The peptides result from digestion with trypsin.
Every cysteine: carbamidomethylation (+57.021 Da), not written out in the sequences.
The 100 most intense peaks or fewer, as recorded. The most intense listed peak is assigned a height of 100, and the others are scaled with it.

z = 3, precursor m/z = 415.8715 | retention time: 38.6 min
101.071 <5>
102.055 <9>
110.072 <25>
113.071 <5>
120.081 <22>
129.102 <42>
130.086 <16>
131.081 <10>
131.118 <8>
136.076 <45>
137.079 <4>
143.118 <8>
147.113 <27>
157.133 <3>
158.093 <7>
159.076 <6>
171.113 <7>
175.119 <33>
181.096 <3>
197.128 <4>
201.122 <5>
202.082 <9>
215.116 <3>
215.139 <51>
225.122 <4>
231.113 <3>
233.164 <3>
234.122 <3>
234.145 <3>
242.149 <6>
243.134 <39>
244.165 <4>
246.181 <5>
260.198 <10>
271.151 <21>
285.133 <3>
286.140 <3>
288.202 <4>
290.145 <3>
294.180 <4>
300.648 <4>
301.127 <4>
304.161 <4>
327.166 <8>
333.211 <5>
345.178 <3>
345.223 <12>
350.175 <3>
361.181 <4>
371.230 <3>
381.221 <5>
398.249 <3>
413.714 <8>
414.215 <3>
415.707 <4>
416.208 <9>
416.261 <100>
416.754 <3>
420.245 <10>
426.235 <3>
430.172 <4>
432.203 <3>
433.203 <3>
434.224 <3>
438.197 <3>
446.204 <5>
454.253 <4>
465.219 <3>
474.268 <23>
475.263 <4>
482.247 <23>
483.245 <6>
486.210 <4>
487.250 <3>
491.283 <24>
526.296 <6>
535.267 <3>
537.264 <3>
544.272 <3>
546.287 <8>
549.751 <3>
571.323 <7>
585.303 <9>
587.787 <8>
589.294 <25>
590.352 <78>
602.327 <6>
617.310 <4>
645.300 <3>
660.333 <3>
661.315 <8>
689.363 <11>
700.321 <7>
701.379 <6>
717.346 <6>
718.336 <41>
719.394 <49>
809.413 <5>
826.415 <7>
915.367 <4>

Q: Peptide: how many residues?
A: Residue count: 10.

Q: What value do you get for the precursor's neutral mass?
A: 1244.593 Da, which is the difference m/z − 1.00728 multiplied by 3.

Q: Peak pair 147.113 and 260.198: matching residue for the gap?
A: Gap of 113.085 observed, consistent with residue mass 113.084 for leucine or isoleucine (L/I).

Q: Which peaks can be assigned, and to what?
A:
  147.11 y1 +K
  260.20 y2 +L
  526.30 y4 +HE
  689.36 y5 +Y
  345.18 y5 2+
  826.42 y6 +H
  413.71 y6 2+
  487.25 y7 2+ +F
  544.27 y8 2+ +N
  587.79 y9 2+ +S
  159.08 b2 +AS
  129.10 y1-H2O
  130.09 y1-NH3
  371.23 y3-H2O
  535.27 y8-H2O 2+
  131.08 a2
  430.17 int(YHE)
  486.21 int(SNFH)
  102.06 E immonium
  110.07 H immonium
  120.08 F immonium
  136.08 Y immonium
  137.08 Y immonium isotope
  414.22 y6 2+ isotope

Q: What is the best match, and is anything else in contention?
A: ASNFHYHELK, probability 0.99
Probable co-eluting peptide: IGDIEER/2 at m/z 416.21, with b2 171.11, y1 175.12, b3 286.14, y2 304.16, y3 433.20, y4 546.29, y5 661.32, y6 718.34